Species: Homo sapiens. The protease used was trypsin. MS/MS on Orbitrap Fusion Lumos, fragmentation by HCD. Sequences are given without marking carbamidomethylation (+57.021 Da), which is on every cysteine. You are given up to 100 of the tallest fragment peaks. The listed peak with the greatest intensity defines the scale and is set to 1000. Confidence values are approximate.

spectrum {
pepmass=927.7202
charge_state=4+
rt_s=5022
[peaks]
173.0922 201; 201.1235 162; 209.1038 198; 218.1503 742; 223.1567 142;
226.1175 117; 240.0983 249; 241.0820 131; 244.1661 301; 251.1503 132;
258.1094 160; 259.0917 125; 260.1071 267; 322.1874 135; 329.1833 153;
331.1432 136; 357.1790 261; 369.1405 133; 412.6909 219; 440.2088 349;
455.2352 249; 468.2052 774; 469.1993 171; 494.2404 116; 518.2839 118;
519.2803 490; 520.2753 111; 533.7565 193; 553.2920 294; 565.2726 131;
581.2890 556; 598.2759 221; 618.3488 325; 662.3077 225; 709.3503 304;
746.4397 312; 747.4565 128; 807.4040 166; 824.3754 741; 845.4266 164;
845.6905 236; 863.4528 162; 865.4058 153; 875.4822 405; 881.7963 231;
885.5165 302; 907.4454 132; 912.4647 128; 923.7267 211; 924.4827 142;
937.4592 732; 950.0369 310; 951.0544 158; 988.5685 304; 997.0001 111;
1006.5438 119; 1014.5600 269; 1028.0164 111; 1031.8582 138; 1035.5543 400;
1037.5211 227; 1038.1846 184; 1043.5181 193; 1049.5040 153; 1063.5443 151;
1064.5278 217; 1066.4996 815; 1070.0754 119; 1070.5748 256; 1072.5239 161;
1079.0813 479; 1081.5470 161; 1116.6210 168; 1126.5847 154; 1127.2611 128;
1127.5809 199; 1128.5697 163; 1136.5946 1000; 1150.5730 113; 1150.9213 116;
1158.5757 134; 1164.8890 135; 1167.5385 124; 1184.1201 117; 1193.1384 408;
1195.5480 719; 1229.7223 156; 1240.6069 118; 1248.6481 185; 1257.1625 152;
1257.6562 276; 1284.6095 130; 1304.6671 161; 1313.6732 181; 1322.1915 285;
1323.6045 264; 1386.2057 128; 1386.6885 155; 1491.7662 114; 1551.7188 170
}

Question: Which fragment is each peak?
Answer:
m/z 218.1503: y2+
m/z 519.2803: y5+
m/z 618.3488: y6+
m/z 746.4397: y7+
m/z 875.4822: y8+
m/z 988.5685: y9+
m/z 1116.6210: y10+
m/z 1229.7223: y11+
m/z 885.5165: y16++
m/z 950.0369: y17++
m/z 1014.5600: y18++
m/z 1079.0813: y19++
m/z 1136.5946: y20++
m/z 1193.1384: y21++
m/z 1257.1625: y22++
m/z 1386.2057: y24++
m/z 924.4827: y24+++
m/z 1126.5847: y29+++
m/z 260.1071: b2+
m/z 331.1432: b3+
m/z 468.2052: b4+
m/z 581.2890: b5+
m/z 709.3503: b6+
m/z 824.3754: b7+
m/z 412.6909: b7++
m/z 937.4592: b8+
m/z 1066.4996: b9+
m/z 533.7565: b9++
m/z 1195.5480: b10+
m/z 598.2759: b10++
m/z 1323.6045: b11+
m/z 662.3077: b11++
m/z 1551.7188: b13+
m/z 907.4454: b23+++
m/z 201.1235: y2-NH3+
m/z 329.1833: y3-H2O+
m/z 1070.0754: y19-H2O++
m/z 1070.5748: y19-NH3++
m/z 1127.5809: y20-H2O++
m/z 1184.1201: y21-H2O++
m/z 1248.6481: y22-NH3++
m/z 1491.7662: y26-NH3++
m/z 1167.5385: b20-NH3++
m/z 440.2088: a4+
m/z 553.2920: a5+
m/z 173.0922: int TA
m/z 209.1038: int AH
m/z 223.1567: int HI-CO
m/z 240.0983: int EQ-H2O
m/z 241.0820: int EE-H2O
m/z 251.1503: int HI
m/z 258.1094: int EQ
m/z 259.0917: int EE
m/z 322.1874: int AHI
m/z 357.1790: int IQD
m/z 494.2404: int HIQD
m/z 1257.6562: y22++ M+1

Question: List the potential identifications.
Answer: {"MQAHIQDLEEQLDEEEGARQKLQLEKVTAEAK": 0.99}

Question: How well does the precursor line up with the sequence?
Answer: The expected m/z is 927.7191, making the error +1.2 ppm.

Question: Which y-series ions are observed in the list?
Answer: y2, y5, y6, y7, y8, y9, y10, y11, y16, y17, y18, y19, y20, y21, y22, y24 and y29.

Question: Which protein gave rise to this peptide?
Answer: Myosin-10 (MYH10, P35580), residues 948 to 979.

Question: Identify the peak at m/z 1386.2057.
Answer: That peak, m/z 1386.2057, is y24++: the last 24 residues (EEQLDEEEGARQKLQLEKVTAEAK), charge 2+.